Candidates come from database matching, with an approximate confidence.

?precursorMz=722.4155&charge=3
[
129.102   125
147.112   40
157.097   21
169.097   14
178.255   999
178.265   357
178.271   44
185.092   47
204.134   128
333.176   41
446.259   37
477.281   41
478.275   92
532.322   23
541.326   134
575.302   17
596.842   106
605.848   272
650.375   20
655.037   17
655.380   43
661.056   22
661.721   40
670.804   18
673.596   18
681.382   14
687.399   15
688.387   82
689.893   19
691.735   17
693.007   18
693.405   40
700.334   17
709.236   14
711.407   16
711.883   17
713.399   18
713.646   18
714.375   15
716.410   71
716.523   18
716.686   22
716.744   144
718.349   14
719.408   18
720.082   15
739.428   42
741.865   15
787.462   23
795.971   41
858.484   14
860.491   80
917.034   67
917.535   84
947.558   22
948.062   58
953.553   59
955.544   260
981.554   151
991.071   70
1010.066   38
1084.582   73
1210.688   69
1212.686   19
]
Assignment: SPSPKRATKKEPAVLELEGK - 0.99
Theoretical neutral mass: 2164.2216 Da | Precursor error: +1.4 ppm | Matched intensity: 58% | Neutral mass: 2164.225 Da | Order not fixed by the main ion series: P4-K9
Matched peaks:
[
129.102   125 [y1-H2O]
147.112   40 [y1]
157.097   21 [a2]
169.097   14 [int PA]
178.255   999 [n/a]
178.265   357 [n/a]
178.271   44 [n/a]
185.092   47 [b2]
204.134   128 [y2]
333.176   41 [y3]
446.259   37 [y4]
477.281   41 [b9++]
478.275   92 [y9++]
532.322   23 [b10-H2O++]
541.326   134 [b10++]
575.302   17 [y5]
596.842   106 [b11-H2O++]
605.848   272 [b11++]
650.375   20 [n/a]
655.037   17 [n/a]
655.380   43 [n/a]
661.056   22 [y18+++]
661.721   40 [n/a]
670.804   18 [n/a]
673.596   18 [n/a]
681.382   14 [b13-NH3++]
687.399   15 [n/a]
688.387   82 [y6]
689.893   19 [b13++]
691.735   17 [n/a]
693.007   18 [n/a]
693.405   40 [y19+++]
700.334   17 [n/a]
709.236   14 [n/a]
711.407   16 [n/a]
711.883   17 [n/a]
713.399   18 [n/a]
713.646   18 [n/a]
714.375   15 [n/a]
716.410   71 [p-H2O+++]
716.523   18 [n/a]
716.686   22 [n/a]
716.744   144 [p-NH3+++]
718.349   14 [n/a]
719.408   18 [n/a]
720.082   15 [n/a]
739.428   42 [b14++]
741.865   15 [n/a]
787.462   23 [y7]
795.971   41 [b15++]
858.484   14 [y8]
860.491   80 [b16++]
917.034   67 [b17++]
917.535   84 [b17++ iso1]
947.558   22 [y17++]
948.062   58 [n/a]
953.553   59 [b9]
955.544   260 [y9]
981.554   151 [b18++]
991.071   70 [y18++]
1010.066   38 [b19++]
1084.582   73 [y10]
1210.688   69 [b11]
1212.686   19 [y11]
]

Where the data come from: Species of origin: Homo sapiens. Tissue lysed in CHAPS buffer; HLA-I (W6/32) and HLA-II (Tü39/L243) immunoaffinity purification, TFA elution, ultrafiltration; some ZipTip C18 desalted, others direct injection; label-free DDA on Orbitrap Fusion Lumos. Sample conditions: material: brain tumor tissue; clinical group: medulloblastoma; extract: HLA class II immunoprecipitation (Tü39 and L243). Which protease was used? None; the peptides were measured undigested. Precursors were fragmented using HCD; instrument: Orbitrap Fusion Lumos.